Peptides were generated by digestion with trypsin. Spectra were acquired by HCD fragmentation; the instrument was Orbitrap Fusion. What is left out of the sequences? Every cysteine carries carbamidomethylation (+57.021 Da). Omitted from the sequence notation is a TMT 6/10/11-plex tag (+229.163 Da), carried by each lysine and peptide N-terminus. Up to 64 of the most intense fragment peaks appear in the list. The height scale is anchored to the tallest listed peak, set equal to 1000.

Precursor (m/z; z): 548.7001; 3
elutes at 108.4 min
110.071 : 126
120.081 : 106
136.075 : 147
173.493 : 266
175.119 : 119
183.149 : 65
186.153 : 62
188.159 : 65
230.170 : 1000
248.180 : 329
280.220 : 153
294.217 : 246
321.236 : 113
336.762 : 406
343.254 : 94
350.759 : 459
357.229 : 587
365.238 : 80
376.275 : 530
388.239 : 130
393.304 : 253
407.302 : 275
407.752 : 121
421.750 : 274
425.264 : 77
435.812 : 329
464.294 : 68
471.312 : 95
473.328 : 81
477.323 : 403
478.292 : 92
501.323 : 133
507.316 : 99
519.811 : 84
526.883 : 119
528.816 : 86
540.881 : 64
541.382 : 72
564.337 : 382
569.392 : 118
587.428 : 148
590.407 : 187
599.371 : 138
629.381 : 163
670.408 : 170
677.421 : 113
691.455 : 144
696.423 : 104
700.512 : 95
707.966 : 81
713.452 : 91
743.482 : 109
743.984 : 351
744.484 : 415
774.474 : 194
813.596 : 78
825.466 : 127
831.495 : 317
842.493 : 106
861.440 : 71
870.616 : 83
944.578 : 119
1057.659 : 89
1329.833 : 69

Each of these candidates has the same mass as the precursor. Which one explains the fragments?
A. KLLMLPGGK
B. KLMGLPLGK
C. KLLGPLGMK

It's C: KLLGPLGMK. b and y ions matched: 10 for A, 7 for B and 18 for C.

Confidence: confident
Assigned peaks: 230.17 -> whole tag, 294.22 -> b1²⁺, 350.76 -> b2²⁺, 376.28 -> y1, 407.30 -> b3²⁺, 435.81 -> b4²⁺, 507.32 -> y2, 540.88 -> b6²⁺, 541.38 -> b6²⁺ isotope, 564.34 -> y3, 569.39 -> b7²⁺, 587.43 -> b1, 677.42 -> y4, 700.51 -> b2, 774.47 -> y5, 813.60 -> b3, 831.50 -> y6, 870.62 -> b4, 944.58 -> y7, 1057.66 -> y8